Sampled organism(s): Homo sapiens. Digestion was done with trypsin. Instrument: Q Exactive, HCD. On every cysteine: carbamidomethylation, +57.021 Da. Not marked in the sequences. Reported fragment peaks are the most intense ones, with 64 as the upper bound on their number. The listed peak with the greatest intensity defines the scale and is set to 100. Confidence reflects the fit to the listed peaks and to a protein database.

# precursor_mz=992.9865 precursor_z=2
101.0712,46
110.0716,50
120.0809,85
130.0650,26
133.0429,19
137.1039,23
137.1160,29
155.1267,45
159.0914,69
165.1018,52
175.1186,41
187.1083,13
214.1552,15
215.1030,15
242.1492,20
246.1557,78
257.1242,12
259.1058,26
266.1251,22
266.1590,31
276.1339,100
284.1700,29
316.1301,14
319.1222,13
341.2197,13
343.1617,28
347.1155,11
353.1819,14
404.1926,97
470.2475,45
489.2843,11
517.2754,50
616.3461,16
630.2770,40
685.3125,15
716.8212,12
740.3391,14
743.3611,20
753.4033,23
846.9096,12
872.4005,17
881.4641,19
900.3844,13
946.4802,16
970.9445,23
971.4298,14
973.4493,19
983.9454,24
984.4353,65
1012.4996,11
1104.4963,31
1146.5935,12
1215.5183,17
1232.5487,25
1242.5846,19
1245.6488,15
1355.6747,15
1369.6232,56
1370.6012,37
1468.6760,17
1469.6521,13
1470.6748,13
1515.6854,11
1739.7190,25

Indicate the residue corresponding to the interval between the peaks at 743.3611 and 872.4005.
Spacing 129.0394 -> glutamate (E), residue mass 129.0426.

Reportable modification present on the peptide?
Yes, specifically a heavy SILAC label on K15.

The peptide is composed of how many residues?
15 amino acid residues.

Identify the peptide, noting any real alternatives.
FQQLVHQMTELCWEK(+8.01)
Confidence: 90%

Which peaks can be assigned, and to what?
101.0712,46 Imm-Q
110.0716,50 Imm-H
120.0809,85 Imm-F
130.0650,26 ?
133.0429,19 Imm-C(cam)
137.1039,23 ?
137.1160,29 y1-H2O
155.1267,45 y1
159.0914,69 Imm-W
165.1018,52 ?
175.1186,41 ?
187.1083,13 ?
214.1552,15 internal QL-CO
215.1030,15 ?
242.1492,20 internal QL
246.1557,78 ?
257.1242,12 internal QQ
259.1058,26 b2-NH3
266.1251,22 internal HQ
266.1590,31 y2-H2O
276.1339,100 b2
284.1700,29 y2
316.1301,14 internal WE
319.1222,13 internal CW-CO
341.2197,13 internal QLV
343.1617,28 ?
347.1155,11 internal CW
353.1819,14 ?
404.1926,97 b3
470.2475,45 y3
489.2843,11 a4
517.2754,50 b4
616.3461,16 b5
630.2770,40 y4
685.3125,15 y10++
716.8212,12 ?
740.3391,14 ?
743.3611,20 y5
753.4033,23 b6
846.9096,12 ?
872.4005,17 y6
881.4641,19 b7
900.3844,13 ?
946.4802,16 ?
970.9445,23 ?
971.4298,14 ?
973.4493,19 y7
983.9454,24 ?
984.4353,65 ?
1012.4996,11 b8
1104.4963,31 y8
1146.5935,12 ?
1215.5183,17 y9-NH3
1232.5487,25 y9
1242.5846,19 b10
1245.6488,15 ?
1355.6747,15 b11
1369.6232,56 y10
1370.6012,37 ?
1468.6760,17 y11
1469.6521,13 ?
1470.6748,13 ?
1515.6854,11 ?
1739.7190,25 ?

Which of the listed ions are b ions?
b2, b3, b4, b5, b6, b7, b8, b10 and b11.

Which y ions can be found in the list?
y1, y2, y3, y4, y5, y6, y7, y8, y9, y10 and y11.